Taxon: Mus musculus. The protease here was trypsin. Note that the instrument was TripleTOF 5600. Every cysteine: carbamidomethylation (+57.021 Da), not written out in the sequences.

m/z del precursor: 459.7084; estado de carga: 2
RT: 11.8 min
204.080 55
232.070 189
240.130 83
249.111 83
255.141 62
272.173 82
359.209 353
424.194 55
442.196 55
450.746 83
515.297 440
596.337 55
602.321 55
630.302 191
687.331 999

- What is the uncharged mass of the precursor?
  From (m/z − 1.00728) × 2 we get 917.402 Da.

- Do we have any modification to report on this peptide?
  No modifications to list.

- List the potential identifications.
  {"ACGDGVSPR": "almost certain, 99%"}

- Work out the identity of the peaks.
    687.331 y7
  515.297 y5
  359.209 y3
  272.173 y2
  255.141 y2-NH3
  204.080 a2
  424.194 y8++

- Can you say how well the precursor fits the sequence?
  Calculated m/z 459.7085 implies an error of -0.3 ppm.

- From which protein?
  Sodium/myo-inositol cotransporter 2 (Slc5a11, Q8K0E3), residues 604 to 612.

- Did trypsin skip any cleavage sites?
  Count: 0.

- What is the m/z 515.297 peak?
  The signal at m/z 515.297 corresponds to y5, namely the last 5 residues (GVSPR), charge 1+.